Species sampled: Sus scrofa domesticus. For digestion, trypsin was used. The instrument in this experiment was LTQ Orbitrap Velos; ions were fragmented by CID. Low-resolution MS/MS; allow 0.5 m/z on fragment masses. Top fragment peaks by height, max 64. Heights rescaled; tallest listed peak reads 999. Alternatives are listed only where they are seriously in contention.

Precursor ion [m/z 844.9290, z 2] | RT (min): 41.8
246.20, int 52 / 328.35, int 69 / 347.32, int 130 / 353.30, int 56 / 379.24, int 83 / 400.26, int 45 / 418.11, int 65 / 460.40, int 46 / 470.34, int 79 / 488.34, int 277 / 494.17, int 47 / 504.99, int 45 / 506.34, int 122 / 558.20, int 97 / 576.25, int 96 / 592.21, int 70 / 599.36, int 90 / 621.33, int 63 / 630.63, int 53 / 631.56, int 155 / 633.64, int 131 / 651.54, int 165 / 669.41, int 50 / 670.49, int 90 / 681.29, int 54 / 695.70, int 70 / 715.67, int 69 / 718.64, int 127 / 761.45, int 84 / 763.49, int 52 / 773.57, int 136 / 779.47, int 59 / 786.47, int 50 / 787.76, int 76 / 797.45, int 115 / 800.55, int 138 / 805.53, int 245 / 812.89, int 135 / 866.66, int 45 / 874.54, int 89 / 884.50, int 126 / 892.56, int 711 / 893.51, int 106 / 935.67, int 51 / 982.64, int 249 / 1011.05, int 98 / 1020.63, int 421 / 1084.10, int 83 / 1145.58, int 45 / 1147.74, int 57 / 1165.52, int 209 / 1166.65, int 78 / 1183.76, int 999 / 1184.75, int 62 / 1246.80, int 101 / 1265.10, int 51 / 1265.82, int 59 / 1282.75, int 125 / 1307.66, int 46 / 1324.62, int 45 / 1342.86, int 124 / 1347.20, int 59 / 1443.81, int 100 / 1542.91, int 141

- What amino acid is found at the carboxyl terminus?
  Lysine, written K.

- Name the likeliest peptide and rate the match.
  GTTFVYQSSSNVATVK (0.99)

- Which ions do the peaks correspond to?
  1183.76 [y11], 892.56 [y9], 1020.63 [y10], 488.34 [b5-H2O], 805.53 [y8], 651.54 [b6-H2O], 631.56 [y6], 1542.91 [b15], 347.32 [y3], 718.64 [y7], 884.50 [b8], 1282.75 [y12], 1342.86 [b13], 506.34 [b5], 797.45 [b7], 893.51 [y9 isotope], 1443.81 [b14], 874.54 [y9-H2O], 379.24 [a4], 715.67 [y13^2], 1184.75 [y11 isotope], 779.47 [b7-H2O], 1265.82 [y12-NH3], 246.20 [y2], 669.41 [b6], 1324.62 [b13-H2O], 400.26 [y4-H2O]

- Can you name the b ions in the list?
  b5, b6, b7, b8, b13, b14 and b15.